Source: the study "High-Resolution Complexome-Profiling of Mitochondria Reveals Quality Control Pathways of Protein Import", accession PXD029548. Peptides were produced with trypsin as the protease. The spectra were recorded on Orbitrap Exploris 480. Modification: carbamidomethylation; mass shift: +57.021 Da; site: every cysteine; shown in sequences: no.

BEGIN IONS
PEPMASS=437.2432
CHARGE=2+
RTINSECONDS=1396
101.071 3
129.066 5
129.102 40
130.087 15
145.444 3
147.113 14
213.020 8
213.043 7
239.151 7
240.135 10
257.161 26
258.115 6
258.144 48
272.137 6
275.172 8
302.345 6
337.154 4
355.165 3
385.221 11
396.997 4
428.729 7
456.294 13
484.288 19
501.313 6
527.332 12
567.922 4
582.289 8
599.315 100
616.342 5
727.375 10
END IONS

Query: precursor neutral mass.
Taking the proton mass 1.00728 off the m/z and then multiplying by 2 gives 872.472 Da.

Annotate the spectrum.
147.113: y1; 275.172: y2; 272.137: b2; 385.221: b3; 484.288: b4; 599.315: b5; 727.375: b6; 129.102: y1-H2O; 130.087: y1-NH3; 257.161: y2-H2O; 258.144: y2-NH3; 582.289: b5-NH3; 456.294: a4; 428.729: prec-NH3^2; 101.071: Q immonium

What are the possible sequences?
* RDLVDQK 0.99

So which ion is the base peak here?
What appears at m/z 599.315 is b5, namely the first 5 residues (RDLVD), charge 1+.

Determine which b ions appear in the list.
b2, b3, b4, b5 and b6.

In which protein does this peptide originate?
Aminomethyltransferase, mitochondrial (GCV1, P48015), residues 286 to 292.

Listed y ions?
y1 and y2.